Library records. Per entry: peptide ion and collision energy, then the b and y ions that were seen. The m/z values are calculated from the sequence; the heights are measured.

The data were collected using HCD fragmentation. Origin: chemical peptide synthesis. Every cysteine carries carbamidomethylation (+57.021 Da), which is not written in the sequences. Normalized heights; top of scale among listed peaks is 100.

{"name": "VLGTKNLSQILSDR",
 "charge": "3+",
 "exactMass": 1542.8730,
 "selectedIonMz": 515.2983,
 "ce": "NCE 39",
 "mz": [175.119,213.160,245.635,250.166,270.181,290.146,371.229,377.178,407.245,490.262,499.324,587.333,603.346,613.367,637.857,666.367,685.388,722.910,726.451,731.405,813.483,818.437,931.521,941.541,1045.564,1054.625,1173.659],
 "y": [66,29,2,1,2,8,2,60,1,100,1,12,55,6,2,6,1,3,4,27,3,47,26,5,37,1,3],
 "label": ["y1","b2","y4^2+","b5^2+","b3","y2","b4","y3","b8^2+","y4","b5","y10^2+","y5","b6","y11^2+","y12^2+","b13^2+","y13^2+","b7","y6","b8","y7","y8","b9","y9","b10","y10"]}

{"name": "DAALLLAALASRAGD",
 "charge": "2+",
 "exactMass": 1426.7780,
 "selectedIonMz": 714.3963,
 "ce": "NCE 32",
 "mz": [134.045,187.071,191.066,258.108,262.103,371.193,418.204,484.277,505.237,576.274,597.361,668.398,689.358,739.435,760.395,831.432,852.519,923.556,944.516,1010.588,1057.600,1166.689,1170.684,1237.726,1241.721],
 "y": [5,25,7,100,6,82,20,47,39,52,13,13,38,13,52,70,3,1,53,1,25,8,4,1,1],
 "label": ["y1","b2","y2","b3","y3","b4","y4","b5","y5","y6","b6","b7","y7","b8","y8","y9","b9","b10","y10","b11","y11","b12","y12","b13","y13"]}

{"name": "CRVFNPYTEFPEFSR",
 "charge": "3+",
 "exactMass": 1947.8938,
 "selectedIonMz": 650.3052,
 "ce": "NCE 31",
 "mz": [159.073,175.119,262.151,318.161,339.163,387.689,391.695,409.219,416.207,519.745,538.262,563.276,635.315,677.319,782.383,911.426,937.435,1012.473,1038.483,1167.525],
 "y": [2,8,1,17,14,10,2,8,2,7,6,8,68,100,23,16,9,44,3,12],
 "label": ["b2^2+","y1","y2","y5^2+","b5^2+","b6^2+","y6^2+","y3","b3","b8^2+","y4","b4","y5","b5","y6","y7","b7","y8","b8","b9"]}

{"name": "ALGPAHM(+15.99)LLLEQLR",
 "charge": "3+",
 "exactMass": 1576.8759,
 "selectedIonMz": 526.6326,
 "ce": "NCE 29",
 "mz": [175.119,185.128,242.150,288.203,329.698,347.671,386.240,404.213,416.262,460.755,516.299,545.304,547.299,584.829,620.348,658.388,668.874,694.334,697.385,753.927,771.472,807.418,884.556,920.502,1031.592,1033.586,1168.651,1239.688],
 "y": [3,18,3,2,1,1,1,3,6,1,1,19,1,12,4,28,13,1,100,5,9,5,6,3,4,1,1,1],
 "label": ["y1","b2","b3","y2","y5^2+","b7^2+","y6^2+","b8^2+","y3","b9^2+","y8^2+","y4","b6","y9^2+","y10^2+","y5","y11^2+","b7","y12^2+","y13^2+","y6","b8","y7","b9","y8","b10","y9","y10"]}

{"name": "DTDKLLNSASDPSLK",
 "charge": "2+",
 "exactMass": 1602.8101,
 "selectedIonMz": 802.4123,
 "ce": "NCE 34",
 "mz": [147.113,217.082,260.197,332.109,347.229,444.282,460.204,559.309,573.288,636.862,646.341,686.372,694.375,717.378,744.899,800.415,804.410,887.447,918.453,958.484,1031.537,1045.516,1144.621,1160.543,1272.716,1344.628,1387.743],
 "y": [9,5,12,3,8,100,9,3,26,3,6,10,2,6,1,2,10,1,15,1,16,1,9,6,1,1,1],
 "label": ["y1","b2","y2","b3","y3","y4","b4","y5","b5","y12^2+","y6","b6","y13^2+","y7","y14^2+","b7","y8","b8","y9","b9","y10","b10","y11","b11","y12","b13","y13"]}

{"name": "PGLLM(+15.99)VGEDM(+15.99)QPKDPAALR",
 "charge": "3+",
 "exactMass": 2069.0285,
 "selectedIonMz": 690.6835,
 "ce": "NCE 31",
 "mz": [155.081,175.119,268.166,359.240,381.250,434.256,527.330,571.803,627.353,642.357,722.348,771.883,845.400,867.505,901.942,928.444],
 "y": [51,31,61,4,15,15,100,9,10,17,21,18,13,34,8,11],
 "label": ["b2","y1","b3","y3","b4","y8^2+","y5","y10^2+","b6","y6","y13^2+","y14^2+","y15^2+","y8","y16^2+","b9"]}